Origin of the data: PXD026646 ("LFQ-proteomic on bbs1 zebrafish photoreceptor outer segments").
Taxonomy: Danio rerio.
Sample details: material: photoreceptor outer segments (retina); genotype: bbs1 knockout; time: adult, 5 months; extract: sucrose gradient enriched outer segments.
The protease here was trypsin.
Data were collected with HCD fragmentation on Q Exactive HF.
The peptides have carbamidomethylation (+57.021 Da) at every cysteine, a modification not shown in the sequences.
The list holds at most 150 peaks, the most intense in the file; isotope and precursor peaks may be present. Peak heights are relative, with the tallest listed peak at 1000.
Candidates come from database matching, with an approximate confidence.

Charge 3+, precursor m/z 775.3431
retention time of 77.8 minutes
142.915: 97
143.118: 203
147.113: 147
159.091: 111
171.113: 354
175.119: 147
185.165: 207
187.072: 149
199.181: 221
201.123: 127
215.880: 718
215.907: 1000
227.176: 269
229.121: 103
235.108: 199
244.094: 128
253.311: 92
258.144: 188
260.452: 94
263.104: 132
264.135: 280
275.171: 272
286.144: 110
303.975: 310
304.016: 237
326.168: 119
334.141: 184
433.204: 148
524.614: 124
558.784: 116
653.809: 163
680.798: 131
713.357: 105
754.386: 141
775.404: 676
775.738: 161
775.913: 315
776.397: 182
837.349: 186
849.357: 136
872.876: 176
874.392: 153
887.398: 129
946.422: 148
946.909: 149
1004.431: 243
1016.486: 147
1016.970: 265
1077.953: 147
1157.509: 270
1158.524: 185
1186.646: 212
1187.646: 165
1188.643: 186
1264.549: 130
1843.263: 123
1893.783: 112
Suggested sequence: VAFDFAANEMAPHM[Oxidation]AEWDQK
Assignment confidence: 0.90
Also possible: none in contention
Chemical formula: C103H146N26O32S2
Calculated monoisotopic mass: 2323.0038 Da
Error: +1.6 ppm
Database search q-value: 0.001
Organism: Danio rerio
Neutral mass: 2323.007 Da
Order not shown by the fragments: V1-A2, F3-D4, A7-A11, H13-D18
Interpreted peaks: 171.113 -> b2, 275.171 -> y2, 1157.509 -> y9, 143.118 -> a2, 258.144 -> y2-17, 837.349 -> y14^2, 334.141 -> int(AFD), 872.876 -> y15^2, 433.204 -> b4, 946.422 -> y16^2, 147.113 -> y1, 1264.549 -> b12, 159.091 -> imm. W